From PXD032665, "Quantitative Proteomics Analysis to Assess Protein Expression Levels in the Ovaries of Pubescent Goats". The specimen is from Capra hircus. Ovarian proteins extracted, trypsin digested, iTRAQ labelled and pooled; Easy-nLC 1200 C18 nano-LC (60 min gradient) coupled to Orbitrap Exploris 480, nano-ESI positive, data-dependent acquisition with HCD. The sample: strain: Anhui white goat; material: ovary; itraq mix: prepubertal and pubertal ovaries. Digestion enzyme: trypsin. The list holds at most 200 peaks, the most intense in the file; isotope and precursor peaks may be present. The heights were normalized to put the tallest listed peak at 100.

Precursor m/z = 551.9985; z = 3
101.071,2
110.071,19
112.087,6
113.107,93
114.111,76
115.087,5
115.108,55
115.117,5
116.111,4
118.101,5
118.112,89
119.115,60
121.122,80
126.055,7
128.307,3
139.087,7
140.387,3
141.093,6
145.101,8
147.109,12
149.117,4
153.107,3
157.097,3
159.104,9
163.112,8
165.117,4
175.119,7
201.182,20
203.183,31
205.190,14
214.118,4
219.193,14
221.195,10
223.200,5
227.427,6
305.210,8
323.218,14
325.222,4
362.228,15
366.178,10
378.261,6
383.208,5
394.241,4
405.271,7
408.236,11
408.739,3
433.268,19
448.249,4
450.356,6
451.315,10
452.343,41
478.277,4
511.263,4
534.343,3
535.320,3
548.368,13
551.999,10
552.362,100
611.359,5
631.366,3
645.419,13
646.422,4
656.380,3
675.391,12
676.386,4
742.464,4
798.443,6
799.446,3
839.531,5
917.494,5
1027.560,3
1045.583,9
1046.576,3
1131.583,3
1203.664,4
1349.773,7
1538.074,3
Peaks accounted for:
- 451.315: y(1)
- 548.368: y(2)
- 645.419: y(3)
- 323.218: y(3)^2
- 742.464: y(4)
- 839.531: y(5)
- 611.359: y(8)^2
- 362.228: b(1)
- 433.268: b(2)
- 408.236: b(5)^2
- 1203.664: b(9)
- 798.443: b(5)-NH3
- 448.249: b(6)-NH3^2
- 405.271: a(2)
- 551.999: prec^3
- 112.087: imm. R-NH3
- 305.210: tag ion
- 113.107: reporter ion
- 114.111: reporter ion
- 115.108: reporter ion
- 115.117: reporter ion
- 116.111: reporter ion
- 118.101: reporter ion
- 118.112: reporter ion
- 119.115: reporter ion
- 121.122: reporter ion
- 408.739: b(5)^2+i
- 646.422: y(3)+i
- 799.446: b(5)-NH3+i
Ranking: {"[iTRAQ8plex]-GAPERPPPPK[iTRAQ8plex]": "secure, 99%"}
Theoretical neutral mass: 1652.9823 Da
Error: -5.2 ppm
Backbone bonds with an ion: 7 of 9
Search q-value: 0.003
Order not fixed by the main ion series: P3-R5